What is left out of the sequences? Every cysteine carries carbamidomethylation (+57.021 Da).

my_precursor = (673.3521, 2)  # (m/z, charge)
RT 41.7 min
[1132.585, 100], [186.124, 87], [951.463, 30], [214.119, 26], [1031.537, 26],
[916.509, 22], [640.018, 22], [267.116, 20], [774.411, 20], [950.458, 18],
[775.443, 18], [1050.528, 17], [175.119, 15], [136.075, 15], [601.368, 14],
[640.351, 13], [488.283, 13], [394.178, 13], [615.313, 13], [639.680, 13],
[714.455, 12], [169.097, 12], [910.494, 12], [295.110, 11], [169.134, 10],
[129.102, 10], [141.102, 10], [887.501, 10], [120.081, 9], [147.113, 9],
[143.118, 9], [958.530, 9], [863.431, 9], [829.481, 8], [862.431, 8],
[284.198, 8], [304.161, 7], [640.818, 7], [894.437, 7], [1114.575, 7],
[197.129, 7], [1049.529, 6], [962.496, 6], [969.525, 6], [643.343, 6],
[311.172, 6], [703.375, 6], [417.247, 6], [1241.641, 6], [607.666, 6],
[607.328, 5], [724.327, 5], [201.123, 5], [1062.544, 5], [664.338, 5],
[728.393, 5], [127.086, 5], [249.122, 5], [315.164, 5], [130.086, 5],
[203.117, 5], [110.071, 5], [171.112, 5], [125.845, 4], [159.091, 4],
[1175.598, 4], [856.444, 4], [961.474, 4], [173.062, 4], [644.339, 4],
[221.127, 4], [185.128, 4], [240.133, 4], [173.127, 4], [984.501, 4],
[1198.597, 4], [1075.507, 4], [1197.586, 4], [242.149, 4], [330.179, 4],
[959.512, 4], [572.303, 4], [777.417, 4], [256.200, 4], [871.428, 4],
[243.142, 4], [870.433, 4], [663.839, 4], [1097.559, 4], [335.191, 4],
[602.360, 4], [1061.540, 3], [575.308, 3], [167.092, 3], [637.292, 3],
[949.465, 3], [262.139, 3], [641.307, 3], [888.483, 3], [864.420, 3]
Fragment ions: 175.119 is y1 | 304.161 is y2 | 417.247 is y3 | 488.283 is y4 | 601.368 is y5 | 714.455 is y6 | 829.481 is y7 | 916.509 is y8 | 1031.537 is y9 | 1132.585 is y10 | 214.119 is b2 | 315.164 is b3 | 1114.575 is y10-H2O | 607.328 is y11-H2O++ | 186.124 is a2
ID: NVTDSDILALER
Match confidence: 0.99
Formula: C56H96N16O22; Mass error: +0.8 ppm; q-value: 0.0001; Measured neutral mass: 1344.690 Da; Order not fixed by the main ion series: N1-V2
Likely interfering peptide: M(ox)FVGGLSWDTSK [z=2] - 147.113 is y1 | 295.110 is b2 | 335.191 is y3 | 394.178 is b3 | 950.458 is y9 | 1049.529 is y10

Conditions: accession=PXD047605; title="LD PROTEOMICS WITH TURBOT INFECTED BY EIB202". The biological source of the sample is Scophthalmus maximus. Protein digestion was performed with trypsin. MS2 spectra: HCD, acquired on Q Exactive HF.